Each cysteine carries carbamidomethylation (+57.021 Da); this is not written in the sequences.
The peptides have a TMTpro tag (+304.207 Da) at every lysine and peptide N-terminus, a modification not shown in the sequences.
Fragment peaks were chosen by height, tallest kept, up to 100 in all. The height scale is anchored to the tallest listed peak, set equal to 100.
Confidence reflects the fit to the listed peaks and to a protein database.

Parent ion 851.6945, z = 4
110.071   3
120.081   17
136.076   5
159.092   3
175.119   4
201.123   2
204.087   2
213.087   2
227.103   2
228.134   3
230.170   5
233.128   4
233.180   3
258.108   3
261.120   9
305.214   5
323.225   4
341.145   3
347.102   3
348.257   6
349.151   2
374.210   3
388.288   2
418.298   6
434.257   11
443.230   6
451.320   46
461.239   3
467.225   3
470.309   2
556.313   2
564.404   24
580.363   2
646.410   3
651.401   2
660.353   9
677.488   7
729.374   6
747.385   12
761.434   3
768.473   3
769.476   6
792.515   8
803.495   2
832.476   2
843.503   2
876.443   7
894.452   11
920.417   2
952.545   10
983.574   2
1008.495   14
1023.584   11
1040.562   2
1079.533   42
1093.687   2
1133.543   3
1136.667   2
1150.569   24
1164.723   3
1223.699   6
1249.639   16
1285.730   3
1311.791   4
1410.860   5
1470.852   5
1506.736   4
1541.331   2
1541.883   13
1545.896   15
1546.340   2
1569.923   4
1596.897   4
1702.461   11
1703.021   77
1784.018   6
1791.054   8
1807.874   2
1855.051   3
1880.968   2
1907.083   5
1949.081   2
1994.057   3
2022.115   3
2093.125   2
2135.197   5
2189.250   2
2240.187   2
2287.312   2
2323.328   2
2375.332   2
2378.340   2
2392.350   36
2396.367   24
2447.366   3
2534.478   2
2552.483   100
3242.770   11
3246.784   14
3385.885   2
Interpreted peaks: y1 +K = 451.320, y2 +I = 564.404, y3 +L = 677.488, y4 +D = 792.515, y5 +C = 952.545, y6 +A = 1023.584, y7 +I = 1136.667, y8 +S = 1223.699, y11 +PYI = 1596.897, b1 +E = 434.257, b3 +PE = 660.353, b4 +S = 747.385, b5 +F = 894.452, b6 +N = 1008.495, b7 +A = 1079.533, b8 +A = 1150.569, b9 +V = 1249.639, b11 +QE = 1506.736, b14 +TEA = 1807.874, b4-H2O = 729.374, b5-H2O = 876.443, b8-NH3 = 1133.543, internal ACD = 347.102, internal SFN = 349.151, internal PYI = 374.210, internal PYIS = 461.239, imm. F = 120.081, imm. Y = 136.076, whole tag = 305.214
Proposed peptide: EPESFNAAVQETEAPYISIACDLIK
Probability: 99%
Alternatives: none
Modifications: only the fixed ones
Precursor mass error: -0.7 ppm
Explained intensity: 39%
Bonds covered: 18 of 24
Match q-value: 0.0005
From protein: Reticulon-4 (Rtn4, Q9JK11)
Residues the ladder does not order: P2-E3, Q10-E11, T12-A14, P15-I17

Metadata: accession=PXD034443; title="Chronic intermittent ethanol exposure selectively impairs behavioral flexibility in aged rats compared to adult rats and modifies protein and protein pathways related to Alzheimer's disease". Source species: Rattus norvegicus. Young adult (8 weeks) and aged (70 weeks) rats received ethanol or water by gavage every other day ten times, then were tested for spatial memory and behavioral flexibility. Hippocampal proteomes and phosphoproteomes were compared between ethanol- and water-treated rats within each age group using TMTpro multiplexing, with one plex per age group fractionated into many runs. Sample conditions: material: hippocampus; time: aged (70 weeks old at start); tmt mix: ethanol gavage and water gavage rats; fraction: 21. Protease used: trypsin. MS used: Q Exactive HF.